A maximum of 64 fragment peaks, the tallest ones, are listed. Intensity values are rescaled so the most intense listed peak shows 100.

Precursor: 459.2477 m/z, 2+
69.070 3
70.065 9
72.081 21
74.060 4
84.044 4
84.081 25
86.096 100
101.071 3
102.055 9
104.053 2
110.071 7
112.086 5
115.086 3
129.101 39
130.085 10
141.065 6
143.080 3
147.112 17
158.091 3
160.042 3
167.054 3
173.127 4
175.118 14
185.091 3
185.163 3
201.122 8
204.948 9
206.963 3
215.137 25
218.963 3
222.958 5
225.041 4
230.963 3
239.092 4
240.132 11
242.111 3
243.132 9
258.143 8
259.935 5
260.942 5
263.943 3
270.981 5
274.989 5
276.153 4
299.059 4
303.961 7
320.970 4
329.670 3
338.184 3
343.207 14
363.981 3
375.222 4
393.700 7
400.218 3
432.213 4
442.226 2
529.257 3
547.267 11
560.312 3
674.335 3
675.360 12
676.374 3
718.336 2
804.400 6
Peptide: IEKGDVEK
Confidence: 99%
Monoisotopic mass: 916.4866 Da | Share of listed intensity explained: 61% | Source protein: ATP-dependent zinc metalloprotease FtsH (ftsH, A0A0K2GB75) | Organism: Nitrospira moscoviensis | Order not shown by the fragments: G4-D5
Labelled peaks:
147.112,y1
276.153,y2
375.222,y3
547.267,y5
675.360,y6
338.184,y6^2+
804.400,y7
243.132,b2
129.101,y1-H2O
130.085,y1-NH3
258.143,y2-H2O
529.257,y5-H2O
329.670,y6-NH3^2+
393.700,y7-H2O^2+
215.137,a2
400.218,internal KGDV
72.081,V immonium
84.044,E-H2O immonium
84.081,K-NH3 immonium
86.096,L/I immonium
102.055,E immonium

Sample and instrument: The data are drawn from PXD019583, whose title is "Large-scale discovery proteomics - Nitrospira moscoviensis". Taxon: Nitrospira moscoviensis. Digestion protease: trypsin. For these measurements the instrument was Q Exactive.